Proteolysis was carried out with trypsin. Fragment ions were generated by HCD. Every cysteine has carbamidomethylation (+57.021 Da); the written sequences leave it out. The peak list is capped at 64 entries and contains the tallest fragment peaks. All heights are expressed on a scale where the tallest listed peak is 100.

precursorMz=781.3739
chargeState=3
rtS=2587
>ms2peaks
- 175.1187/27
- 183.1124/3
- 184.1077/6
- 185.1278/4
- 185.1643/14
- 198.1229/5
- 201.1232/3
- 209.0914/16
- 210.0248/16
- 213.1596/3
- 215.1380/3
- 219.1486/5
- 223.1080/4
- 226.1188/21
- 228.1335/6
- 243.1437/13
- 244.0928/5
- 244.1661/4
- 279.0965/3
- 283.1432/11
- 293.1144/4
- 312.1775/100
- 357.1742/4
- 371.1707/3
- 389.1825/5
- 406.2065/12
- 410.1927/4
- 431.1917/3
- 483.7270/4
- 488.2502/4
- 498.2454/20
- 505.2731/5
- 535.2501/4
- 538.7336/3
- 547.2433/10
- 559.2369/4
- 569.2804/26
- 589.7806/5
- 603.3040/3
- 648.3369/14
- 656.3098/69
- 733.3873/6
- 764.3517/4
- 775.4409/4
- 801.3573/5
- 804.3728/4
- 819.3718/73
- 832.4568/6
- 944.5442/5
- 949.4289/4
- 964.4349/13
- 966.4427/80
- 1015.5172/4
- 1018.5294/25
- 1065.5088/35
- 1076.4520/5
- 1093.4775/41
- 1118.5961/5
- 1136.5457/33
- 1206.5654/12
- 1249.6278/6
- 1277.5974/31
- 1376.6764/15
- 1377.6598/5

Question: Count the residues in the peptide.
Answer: The peptide is 20 residues long.

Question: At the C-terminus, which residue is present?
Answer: R, that is, arginine.

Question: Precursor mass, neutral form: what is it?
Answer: A neutral mass of 2341.100 Da follows from (m/z − 1.00728) × 3.

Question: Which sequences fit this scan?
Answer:
1. NKYELSDNELAVFYSAADHR (0.99)

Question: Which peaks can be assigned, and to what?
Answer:
m/z 175.1187: y1
m/z 183.1124: internal LS-H2O
m/z 185.1278: internal LA
m/z 201.1232: internal LS
m/z 226.1188: b2-NH3
m/z 243.1437: b2
m/z 244.0928: internal NE
m/z 293.1144: internal YE
m/z 312.1775: y2
m/z 357.1742: internal NEL
m/z 389.1825: b3-NH3
m/z 406.2065: b3
m/z 410.1927: y7^2
m/z 483.7270: y8^2
m/z 498.2454: y4
m/z 535.2501: b4
m/z 538.7336: b9-NH3^2
m/z 547.2433: b9^2
m/z 569.2804: y5
m/z 648.3369: b5
m/z 656.3098: y6
m/z 801.3573: y7-H2O
m/z 804.3728: y14^2
m/z 819.3718: y7
m/z 964.4349: b8
m/z 966.4427: y8
m/z 1065.5088: y9
m/z 1076.4520: b9-NH3
m/z 1093.4775: b9
m/z 1136.5457: y10
m/z 1206.5654: b10
m/z 1249.6278: y11
m/z 1277.5974: b11
m/z 1376.6764: b12